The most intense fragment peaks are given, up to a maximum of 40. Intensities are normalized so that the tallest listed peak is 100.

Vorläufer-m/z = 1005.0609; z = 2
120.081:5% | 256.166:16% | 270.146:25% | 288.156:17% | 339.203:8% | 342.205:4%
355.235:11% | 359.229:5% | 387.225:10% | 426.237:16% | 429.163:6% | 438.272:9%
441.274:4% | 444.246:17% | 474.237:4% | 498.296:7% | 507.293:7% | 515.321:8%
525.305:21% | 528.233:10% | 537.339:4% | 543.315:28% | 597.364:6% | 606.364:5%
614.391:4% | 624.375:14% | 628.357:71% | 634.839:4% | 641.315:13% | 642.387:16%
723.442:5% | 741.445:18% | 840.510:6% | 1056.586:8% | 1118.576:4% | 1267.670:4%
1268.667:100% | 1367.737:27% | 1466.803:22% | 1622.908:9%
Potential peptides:
* SSLVGVVVPDTDVLPSFAAK[+8.0142] [99%]
Mods: a heavy SILAC label on K20; Formula: C85[13C]6H149N19[15N]2O29; Calculated monoisotopic mass: 2008.0972 Da; Precursor error: +5.0 ppm; Explained intensity: 89%; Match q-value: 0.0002; Protein match: Long-chain-fatty-acid--CoA ligase 5 (ACSL5, Q9ULC5); Order taken from the database: S1-L3, P9-D10, T11-D12, P15-K20
Peak labels:
120.081:5% <F immonium> | 256.166:16% <int. VGV> | 270.146:25% <b3-H2O> | 288.156:17% <b3> | 339.203:8% <n/a> | 342.205:4% <n/a>
355.235:11% <int. VGVV> | 359.229:5% <a4> | 387.225:10% <b4> | 426.237:16% <b5-H2O> | 429.163:6% <int. PDTD> | 438.272:9% <n/a>
441.274:4% <n/a> | 444.246:17% <b5> | 474.237:4% <int. PSFAA> | 498.296:7% <n/a> | 507.293:7% <n/a> | 515.321:8% <a6>
525.305:21% <b6-H2O> | 528.233:10% <int. PDTDV> | 537.339:4% <n/a> | 543.315:28% <b6> | 597.364:6% <n/a> | 606.364:5% <n/a>
614.391:4% <a7> | 624.375:14% <b7-H2O> | 628.357:71% <y6> | 634.839:4% <y12++> | 641.315:13% <int. PDTDVL> | 642.387:16% <b7>
723.442:5% <b8-H2O> | 741.445:18% <b8> | 840.510:6% <y8> | 1056.586:8% <y10> | 1118.576:4% <n/a> | 1267.670:4% <n/a>
1268.667:100% <b13> | 1367.737:27% <y13> | 1466.803:22% <y14> | 1622.908:9% <y16>

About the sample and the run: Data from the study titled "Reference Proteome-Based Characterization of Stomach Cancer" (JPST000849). Sampled organism(s): Homo sapiens. Sample conditions: strain: SNU-16; material: cells; health: stomach cancer; fraction: fraction 6. Enzymatic digestion was performed using trypsin. Spectra were acquired by HCD fragmentation; the instrument was Q Exactive.